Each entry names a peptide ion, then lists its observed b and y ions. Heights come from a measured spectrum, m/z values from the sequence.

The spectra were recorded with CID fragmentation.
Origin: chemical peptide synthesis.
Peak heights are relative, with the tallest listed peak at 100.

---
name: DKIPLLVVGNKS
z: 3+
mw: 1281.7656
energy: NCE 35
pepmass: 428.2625
peaks:
  390.25: 100  # b7^2
  405.21: 98  # y4
  439.79: 54  # b8^2
  504.28: 49  # y5
  589.37: 42  # b11^2
  779.50: 33  # b7
  680.43: 30  # b6
  302.18: 28  # y6^2
  252.64: 21  # y5^2
  415.26: 13  # y8^2
  357.21: 13  # b3
  603.35: 12  # y6
  340.72: 11  # b6^2
  567.35: 10  # b5
  468.30: 7  # b9^2
  348.19: 6  # y3
  525.32: 6  # b10^2
  358.72: 5  # y7^2
  244.13: 5  # b2
  520.33: 3  # y10^2
  203.11: 3  # y4^2
  284.18: 2  # b5^2
  234.14: 2  # y2
  584.38: 2  # y11^2
  454.27: 2  # b4
  463.79: 1  # y9^2
  716.43: 1  # y7
  878.57: 1  # b8
  179.11: 1  # b3^2
  935.59: 1  # b9
  1049.64: 1  # b10
  829.51: 1  # y8

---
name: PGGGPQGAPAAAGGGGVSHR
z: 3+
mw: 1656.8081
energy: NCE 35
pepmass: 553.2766
peaks:
  726.36: 100  # y8
  399.20: 85  # y9^2
  399.21: 85  # y3
  622.29: 67  # b8
  518.77: 60  # y12^2
  861.42: 57  # b11
  669.34: 51  # y7
  790.38: 39  # b10
  363.69: 36  # y8^2
  612.32: 32  # y6
  695.35: 30  # y16^2
  797.40: 29  # y9
  780.88: 28  # y19^2
  752.37: 26  # y18^2
  335.17: 21  # y7^2
  494.24: 21  # b6
  582.80: 19  # y14^2
  932.46: 17  # b12
  306.66: 15  # y6^2
  498.28: 13  # y4
  434.72: 11  # y10^2
  742.36: 9  # b19^2
  868.44: 9  # y10
  312.18: 9  # y2
  278.15: 8  # y5^2
  269.12: 7  # b4
  723.86: 7  # y17^2
  989.48: 7  # b13
  1036.53: 6  # y12
  175.12: 5  # y1
  1160.54: 4  # b16
  1046.50: 3  # b14
  939.48: 3  # y11
  249.64: 3  # y4^2
  470.24: 2  # y11^2
  212.10: 2  # b3
  646.83: 2  # y15^2
  719.35: 2  # b9
  1103.52: 2  # b15
  366.18: 2  # b5
  200.11: 1  # y3^2
  1164.59: 1  # y14
  1259.61: 1  # b17
  555.30: 1  # y5
  156.59: 1  # y2^2
  1107.57: 1  # y13
  554.29: 1  # y13^2
  1346.64: 1  # b18
  551.26: 1  # b7

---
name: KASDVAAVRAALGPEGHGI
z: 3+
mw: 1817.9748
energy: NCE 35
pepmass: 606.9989
peaks:
  845.95: 100  # y18^2
  810.43: 64  # y17^2
  709.40: 32  # y15^2
  747.41: 29  # b16^2
  718.90: 21  # b15^2
  659.86: 13  # y14^2
  666.32: 12  # y7
  588.83: 11  # y12^2
  766.91: 10  # y16^2
  402.20: 7  # b4
  577.34: 6  # b12^2
  383.20: 6  # y4
  779.40: 6  # y8
  624.35: 6  # y13^2
  815.94: 5  # b17^2
  520.80: 5  # b11^2
  512.25: 4  # y5
  326.18: 4  # y3
  850.44: 4  # y9
  844.45: 3  # b18^2
  501.27: 3  # b5
  921.48: 3  # y10
  643.34: 3  # b7
  200.14: 2  # b2
  572.30: 2  # b6
  742.41: 1  # b8
  654.38: 1  # b14^2
  449.76: 1  # b9^2
  1153.67: 1  # b12
  305.15: 1  # y6^2
  1077.58: 1  # y11
  485.28: 1  # b10^2
  1176.65: 1  # y12
  1040.58: 1  # b11
  286.66: 1  # b6^2
  609.30: 1  # y6
  287.17: 1  # b3
  1210.69: 1  # b13
  461.24: 1  # y10^2
  333.66: 1  # y7^2
  898.51: 1  # b9
  969.55: 1  # b10
  1247.69: 1  # y13
  1318.72: 1  # y14
  390.21: 1  # y8^2
  251.14: 1  # b5^2
  189.12: 1  # y2
  425.72: 1  # y9^2
  322.17: 1  # b7^2
  192.11: 1  # y4^2
  1436.79: 1  # b15

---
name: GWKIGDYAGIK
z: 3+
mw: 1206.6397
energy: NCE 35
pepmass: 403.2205
peaks:
  482.78: 100  # y9^2
  244.11: 16  # b2
  317.22: 13  # y3
  388.26: 13  # y4
  551.32: 4  # y5
  575.82: 3  # y10^2
  446.22: 3  # b8^2
  657.34: 3  # b6
  276.16: 3  # y5^2
  329.17: 3  # b6^2
  418.73: 2  # y8^2
  723.37: 2  # y7
  474.73: 2  # b9^2
  362.19: 2  # y7^2
  485.29: 2  # b4
  836.45: 1  # y8
  820.40: 1  # b7
  194.63: 1  # y4^2
  333.68: 1  # y6^2
  147.11: 1  # y1
  666.35: 1  # y6
  542.31: 1  # b5
  372.20: 1  # b3
  410.70: 1  # b7^2
  531.27: 1  # b10^2
  159.11: 1  # y3^2
  260.20: 1  # y2
  243.15: 1  # b4^2
  271.66: 1  # b5^2
  948.46: 1  # b9
  964.55: 1  # y9
  186.61: 1  # b3^2
  891.44: 1  # b8

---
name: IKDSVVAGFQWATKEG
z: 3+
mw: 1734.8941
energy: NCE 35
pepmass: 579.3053
peaks:
  766.42: 100  # b14^2
  830.94: 22  # b15^2
  505.26: 21  # y5
  702.37: 16  # b13^2
  691.34: 16  # y6
  616.33: 13  # b11^2
  547.77: 11  # y10^2
  642.38: 11  # b6
  523.29: 10  # b10^2
  434.22: 10  # y4
  651.85: 10  # b12^2
  333.18: 6  # y3
  543.31: 6  # b5
  819.40: 6  # y7
  713.42: 6  # b7
  346.17: 4  # y6^2
  205.08: 4  # y2
  770.44: 4  # b8
  410.20: 4  # y7^2
  1045.57: 3  # b10
  917.51: 3  # b9
  483.74: 3  # y8^2
  459.26: 3  # b9^2
  357.21: 3  # b3
  597.30: 3  # y11^2
  1023.49: 2  # y9
  690.35: 1  # y13^2
  321.69: 1  # b6^2
  444.25: 1  # b4
  242.19: 1  # b2
  966.47: 1  # y8
  272.16: 1  # b5^2
  1403.73: 1  # b13
  1094.53: 1  # y10
  253.13: 1  # y5^2
  1302.68: 1  # b12
  1231.65: 1  # b11
  167.09: 1  # y3^2

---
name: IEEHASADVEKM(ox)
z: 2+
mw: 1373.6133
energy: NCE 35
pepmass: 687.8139
peaks:
  1081.48: 100  # b10
  795.36: 60  # y7
  853.37: 55  # b8
  866.39: 48  # y8
  580.27: 45  # b5
  952.44: 44  # b9
  566.75: 39  # y10^2
  522.26: 37  # y4
  1209.57: 33  # b11
  502.23: 23  # y9^2
  509.24: 21  # b4
  1003.45: 19  # y9
  294.15: 18  # y2
  637.29: 17  # y5
  631.27: 14  # y11^2
  708.32: 14  # y6
  738.34: 14  # b7
  667.30: 13  # b6
  605.29: 13  # b11^2
  423.19: 13  # y3
  1132.49: 10  # y10
  243.13: 5  # b2
  372.18: 3  # b3
  541.24: 2  # b10^2
  1261.54: 1  # y11
  427.19: 1  # b8^2
  398.18: 1  # y7^2
  369.67: 1  # b7^2
  334.16: 1  # b6^2

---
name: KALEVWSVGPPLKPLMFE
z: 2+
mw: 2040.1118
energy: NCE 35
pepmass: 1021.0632
peaks:
  913.51: 100  # b8
  1128.61: 88  # y10
  1071.59: 73  # y9
  970.54: 66  # b9
  636.31: 43  # y5
  727.41: 34  # b6
  1405.82: 30  # b13
  1314.71: 25  # y12
  1502.87: 24  # b14
  814.45: 22  # b7
  764.40: 20  # y6
  1277.73: 19  # b12
  541.33: 18  # b5
  1500.79: 18  # y13
  1227.68: 18  # y11
  808.48: 12  # b15^2
  703.41: 10  # b13^2
  974.54: 10  # y8
  877.49: 8  # y7
  800.43: 6  # y14^2
  426.17: 6  # y3
  442.27: 6  # b4
  1067.59: 6  # b10
  1599.86: 4  # y14
  751.94: 4  # b14^2
  639.37: 3  # b12^2
  295.13: 3  # y2
  539.25: 3  # y4
  921.50: 3  # y16^2
  1164.64: 2  # b11
  313.22: 2  # b3
  614.34: 2  # y11^2
  1728.90: 2  # y15
  534.30: 2  # b10^2
  536.30: 2  # y9^2
  1615.96: 1  # b15
  1841.99: 1  # y16
  1913.02: 1  # y17
  1747.00: 1  # b16

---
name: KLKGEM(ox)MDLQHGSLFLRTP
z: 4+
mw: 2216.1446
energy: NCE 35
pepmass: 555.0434
peaks:
  633.37: 100  # y5
  514.29: 96  # y9^2
  486.30: 84  # y4
  746.46: 76  # y6
  634.86: 76  # y11^2
  692.37: 64  # y12^2
  692.84: 64  # b12^2
  757.89: 58  # y13^2
  528.93: 47  # b14^3
  443.22: 46  # b11^3
  491.24: 44  # b13^3
  890.51: 43  # y8
  701.37: 41  # b18^3
  461.92: 32  # y12^3
  462.23: 32  # b12^3
  475.23: 32  # b8^2
  833.49: 31  # y7
  664.33: 31  # b11^2
  595.80: 27  # b10^2
  659.33: 27  # y17^3
  505.60: 27  # y13^3
  578.32: 23  # y10^2
  373.22: 22  # y3
  736.36: 20  # b13^2
  531.77: 19  # b9^2
  667.69: 19  # b17^3
  616.63: 18  # y16^3
  834.42: 16  # b7
  615.65: 16  # b16^3
  792.90: 14  # b14^2
  343.19: 12  # y9^3
  242.19: 12  # b2
  924.44: 12  # y16^2
  703.38: 12  # b6
  427.30: 11  # b4
  445.76: 11  # y8^2
  831.41: 11  # y14^2
  866.43: 10  # b15^2
  317.15: 10  # b8^3
  317.19: 10  # y5^2
  423.58: 8  # y11^3
  597.62: 8  # y15^3
  278.81: 7  # b7^3
  370.28: 7  # b3
  352.19: 7  # b6^2
  217.12: 6  # y2
  1027.57: 4  # y9
  417.25: 4  # y7^2
  417.71: 4  # b7^2
  922.97: 3  # b16^2
  187.11: 3  # y3^2
  949.45: 3  # b8
  186.12: 3  # b5^3
  214.15: 2  # b4^2
  235.13: 2  # b6^3
  1062.53: 1  # b9
  988.49: 1  # y17^2
  1190.59: 1  # b10
  1045.03: 1  # y18^2
  1155.63: 1  # y10
  556.35: 1  # b5

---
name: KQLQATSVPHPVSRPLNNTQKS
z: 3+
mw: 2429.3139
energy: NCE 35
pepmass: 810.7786
peaks:
  1087.59: 100  # y20^2
  787.92: 78  # y14^2
  1099.10: 59  # b20^2
  670.87: 59  # y12^2
  967.02: 48  # y18^2
  1090.60: 42  # b10
  931.50: 40  # y17^2
  1151.62: 37  # y21^2
  1035.07: 35  # b19^2
  856.49: 29  # b8
  880.97: 26  # y16^2
  1340.73: 23  # y12
  765.43: 21  # b14^2
  739.40: 20  # y13^2
  1031.05: 19  # y19^2
  757.42: 17  # b7
  545.80: 13  # b10^2
  901.47: 11  # y8
  837.46: 10  # y15^2
  1144.61: 10  # y10
  984.54: 10  # b18^2
  687.38: 9  # b13^2
  691.34: 7  # y6
  870.50: 7  # b16^2
  370.24: 7  # b3
  643.86: 6  # b12^2
  1574.84: 5  # y14
  927.52: 5  # b17^2
  569.34: 4  # b5
  953.54: 4  # b9
  498.30: 4  # b4
  463.25: 4  # y4
  1057.57: 4  # y9
  577.29: 3  # y5
  257.16: 2  # b2
  1286.72: 2  # b12
  622.34: 2  # y11^2
  594.33: 2  # b11^2
  572.81: 2  # y10^2
  1243.68: 2  # y11
  477.27: 2  # b9^2
  234.14: 2  # y2
  362.20: 2  # y3
  379.21: 1  # b7^2
  529.29: 1  # y9^2
  804.42: 1  # y7
  1477.79: 1  # y13
  1373.75: 1  # b13
  451.24: 1  # y8^2
  1187.65: 1  # b11
  346.17: 1  # y6^2
  1673.91: 1  # y15
  285.17: 1  # b5^2
  1529.85: 1  # b14
  232.13: 1  # y4^2
  289.15: 1  # y5^2
  1739.99: 1  # b16

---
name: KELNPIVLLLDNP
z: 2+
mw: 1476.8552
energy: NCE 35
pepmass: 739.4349
peaks:
  681.90: 100  # b12^2
  794.48: 78  # b7
  907.56: 68  # b8
  1020.65: 67  # b9
  684.39: 56  # y6
  624.88: 47  # b11^2
  567.37: 46  # b10^2
  695.41: 43  # b6
  1133.73: 30  # b10
  510.83: 29  # b9^2
  1248.76: 27  # b11
  571.31: 26  # y5
  1362.80: 21  # b12
  993.60: 21  # y9
  458.22: 19  # y4
  783.46: 15  # y7
  485.27: 15  # b4
  454.28: 11  # b8^2
  582.32: 10  # b5
  345.14: 9  # y3
  896.55: 6  # y8
  230.11: 6  # y2
  371.23: 4  # b3
  1107.64: 3  # y10
  397.74: 3  # b7^2
  258.14: 2  # b2
  1220.72: 1  # y11
  348.21: 1  # b6^2
  1349.77: 1  # y12

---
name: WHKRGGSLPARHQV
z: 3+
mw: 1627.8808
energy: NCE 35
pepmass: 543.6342
peaks:
  653.38: 100  # y12^2
  461.75: 84  # b8^2
  707.39: 70  # y6
  354.20: 47  # y6^2
  721.91: 30  # y13^2
  722.38: 30  # b6
  324.15: 24  # b2
  692.38: 21  # b12^2
  922.50: 18  # b8
  756.41: 12  # b13^2
  623.85: 12  # b11^2
  304.67: 12  # b4^2
  454.26: 9  # y8^2
  539.30: 9  # y4
  589.33: 7  # y11^2
  246.14: 6  # y2
  410.74: 6  # y7^2
  383.20: 6  # y3
  608.34: 5  # b4
  305.67: 4  # y5^2
  482.77: 4  # y9^2
  405.21: 4  # b7^2
  270.16: 3  # y4^2
  610.34: 3  # y5
  361.70: 3  # b6^2
  333.19: 2  # b5^2
  192.11: 2  # y3^2
  1090.59: 1  # b10

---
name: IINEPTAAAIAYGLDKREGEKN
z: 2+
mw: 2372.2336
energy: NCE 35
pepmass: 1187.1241
peaks:
  1121.10: 100  # b21^2
  860.46: 55  # y7
  952.50: 32  # y18^2
  1145.59: 21  # y10
  1379.69: 20  # y12
  1065.59: 19  # b11
  1057.05: 16  # b20^2
  1513.79: 16  # b15
  1308.65: 13  # y11
  994.56: 12  # b10
  1563.81: 12  # y14
  881.47: 11  # b9
  1492.78: 10  # y13
  1074.04: 10  # y20^2
  1130.58: 10  # y21^2
  1634.85: 8  # y15
  975.49: 7  # y8
  1228.66: 7  # b12
  810.44: 7  # b8
  1903.99: 6  # y18
  964.02: 5  # b18^2
  1017.02: 5  # y19^2
  732.36: 5  # y6
  1398.76: 4  # b14
  1797.99: 3  # b17
  1088.57: 3  # y9
  1705.89: 3  # y16
  576.26: 3  # y5
  567.31: 3  # b5
  1927.03: 2  # b18
  992.53: 2  # b19^2
  1285.68: 2  # b13
  739.40: 2  # b7
  1806.93: 2  # y17
  853.45: 2  # y16^2
  903.97: 2  # y17^2
  470.26: 2  # b4
  668.36: 2  # b6
  690.35: 1  # y12^2
  447.22: 1  # y4
  782.41: 1  # y14^2
  341.22: 1  # b3
  746.89: 1  # y13^2
  821.45: 1  # b16^2
  1984.05: 1  # b19
  899.50: 1  # b17^2
  390.20: 1  # y3
  1641.88: 1  # b16

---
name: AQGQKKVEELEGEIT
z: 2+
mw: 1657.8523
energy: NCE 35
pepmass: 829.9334
peaks:
  770.40: 100  # b14^2
  713.86: 52  # b13^2
  1111.61: 13  # b10
  620.83: 12  # b11^2
  998.53: 10  # b9
  869.48: 9  # b8
  740.44: 8  # b7
  1240.65: 8  # b11
  649.34: 7  # b12^2
  641.37: 6  # b6
  730.39: 4  # y13^2
  556.31: 3  # b10^2
  1146.59: 3  # y10
  661.34: 3  # y6
  1426.72: 2  # b13
  548.26: 2  # y5
  513.28: 2  # b5
  385.18: 2  # b4
  790.38: 2  # y7
  1297.67: 2  # b12
  1459.76: 2  # y13
  1274.68: 2  # y11
  919.43: 1  # y8
  794.41: 1  # y14^2
  499.77: 1  # b9^2
  701.87: 1  # y12^2
  257.12: 1  # b3
  637.85: 1  # y11^2
  1018.49: 1  # y9
  419.21: 1  # y4
  435.25: 1  # b8^2
  370.72: 1  # b7^2
  362.19: 1  # y3
  1402.74: 1  # y12
  233.15: 1  # y2
  1539.80: 1  # b14